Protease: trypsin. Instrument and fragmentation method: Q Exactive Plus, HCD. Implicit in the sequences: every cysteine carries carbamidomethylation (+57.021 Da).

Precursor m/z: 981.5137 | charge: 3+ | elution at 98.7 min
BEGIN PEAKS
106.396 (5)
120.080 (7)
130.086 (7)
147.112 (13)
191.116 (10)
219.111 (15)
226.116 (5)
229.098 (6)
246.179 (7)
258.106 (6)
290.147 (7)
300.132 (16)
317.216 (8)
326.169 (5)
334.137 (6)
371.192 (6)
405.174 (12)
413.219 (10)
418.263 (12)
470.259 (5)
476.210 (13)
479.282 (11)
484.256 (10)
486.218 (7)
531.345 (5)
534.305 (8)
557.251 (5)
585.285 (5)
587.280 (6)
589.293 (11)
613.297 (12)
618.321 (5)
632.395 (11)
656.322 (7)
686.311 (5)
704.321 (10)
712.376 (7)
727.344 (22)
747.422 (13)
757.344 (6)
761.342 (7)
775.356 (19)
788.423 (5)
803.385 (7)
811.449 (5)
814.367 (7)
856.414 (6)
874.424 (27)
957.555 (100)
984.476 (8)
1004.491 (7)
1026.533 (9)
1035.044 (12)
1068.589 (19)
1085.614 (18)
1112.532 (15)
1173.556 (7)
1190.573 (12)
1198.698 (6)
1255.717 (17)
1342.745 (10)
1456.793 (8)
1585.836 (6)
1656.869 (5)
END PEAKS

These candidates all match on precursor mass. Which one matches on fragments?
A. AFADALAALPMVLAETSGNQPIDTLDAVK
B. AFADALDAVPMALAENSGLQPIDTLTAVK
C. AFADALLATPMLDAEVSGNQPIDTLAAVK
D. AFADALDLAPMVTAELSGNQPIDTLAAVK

Answer: B (AFADALDAVPMALAENSGLQPIDTLTAVK). b and y ions matched: 9 for A, 26 for B, 9 for C and 9 for D.

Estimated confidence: 0.99
Assigned peaks: Imm-F = 120.08 | y(1)-NH3 = 130.09 | y(1) = 147.11 | a(2) = 191.12 | b(2) = 219.11 | QP internal = 226.12 | PM internal = 229.10 | y(2) = 246.18 | ADA internal = 258.11 | b(3) = 290.15 | y(3) = 317.22 | PID internal = 326.17 | FAD internal = 334.14 | ADAL internal = 371.19 | b(4) = 405.17 | PMAL internal = 413.22 | y(4) = 418.26 | b(5) = 476.21 | y(9)++ = 479.28 | PMALA internal = 484.26 | y(5) = 531.35 | y(10)-H2O++ = 534.31 | b(6) = 589.29 | PMALAE internal = 613.30 | y(6) = 632.40 | b(7)-H2O = 686.31 | b(7) = 704.32 | y(7) = 747.42 | b(8)-H2O = 757.34 | b(8) = 775.36 | b(9)-H2O = 856.41 | b(9) = 874.42 | y(9) = 957.56 | y(20)-NH3++ = 1026.53 | y(20)++ = 1035.04 | y(10)-NH3 = 1068.59 | y(10) = 1085.61 | b(12) = 1173.56 | y(11) = 1198.70 | y(12) = 1255.72 | y(13) = 1342.75 | y(14) = 1456.79 | y(15) = 1585.84 | y(16) = 1656.87